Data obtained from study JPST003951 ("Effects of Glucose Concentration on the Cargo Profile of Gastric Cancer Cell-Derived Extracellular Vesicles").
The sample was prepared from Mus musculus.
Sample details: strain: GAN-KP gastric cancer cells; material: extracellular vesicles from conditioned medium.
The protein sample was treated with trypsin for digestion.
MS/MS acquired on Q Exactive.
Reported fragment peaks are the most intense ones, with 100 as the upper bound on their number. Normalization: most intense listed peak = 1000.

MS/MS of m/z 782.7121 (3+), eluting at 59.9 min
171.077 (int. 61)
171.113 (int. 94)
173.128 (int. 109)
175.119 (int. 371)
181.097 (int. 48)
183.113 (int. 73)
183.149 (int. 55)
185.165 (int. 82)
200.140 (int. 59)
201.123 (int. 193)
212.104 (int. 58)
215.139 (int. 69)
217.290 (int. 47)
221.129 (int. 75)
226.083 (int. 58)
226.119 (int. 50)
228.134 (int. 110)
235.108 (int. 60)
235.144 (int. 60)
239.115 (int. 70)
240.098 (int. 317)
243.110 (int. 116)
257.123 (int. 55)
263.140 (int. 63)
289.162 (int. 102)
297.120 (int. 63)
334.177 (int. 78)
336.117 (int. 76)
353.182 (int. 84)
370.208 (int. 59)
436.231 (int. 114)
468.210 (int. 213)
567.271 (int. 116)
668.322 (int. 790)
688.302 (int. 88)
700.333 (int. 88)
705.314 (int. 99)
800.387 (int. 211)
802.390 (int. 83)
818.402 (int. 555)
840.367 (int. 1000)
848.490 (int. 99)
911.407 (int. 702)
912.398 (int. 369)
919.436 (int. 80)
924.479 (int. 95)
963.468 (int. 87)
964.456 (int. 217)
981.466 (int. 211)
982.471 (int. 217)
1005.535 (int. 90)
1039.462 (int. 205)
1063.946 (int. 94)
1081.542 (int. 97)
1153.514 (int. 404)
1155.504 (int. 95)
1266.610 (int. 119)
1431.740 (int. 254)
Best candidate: QQLDYGIYVINQAGDTMFNR
Estimated probability: 0.99
Molecular formula: C103H156N28O33S
Intensity explained: 70%
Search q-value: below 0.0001
Measured neutral mass: 2345.114 Da
Peak annotations: 171.113: internal GI, 175.119: y1, 200.140: internal IN-CO, 228.134: internal IN, 235.144: internal YV-CO, 239.115: b2-H2O, 240.098: b2-NH3, 243.110: internal NQ, 257.123: b2, 263.140: internal YV, 289.162: y2, 334.177: internal YGI, 336.117: internal DYG, 353.182: b3-NH3, 370.208: b3, 436.231: y3, 468.210: b4-NH3, 567.271: y4, 668.322: y5, 688.302: b6-NH3, 705.314: b6, 800.387: b7-H2O, 818.402: b7, 840.367: y7, 911.407: y8, 963.468: b8-H2O, 981.466: b8, 982.471: b8 iso1, 1039.462: y9, 1153.514: y10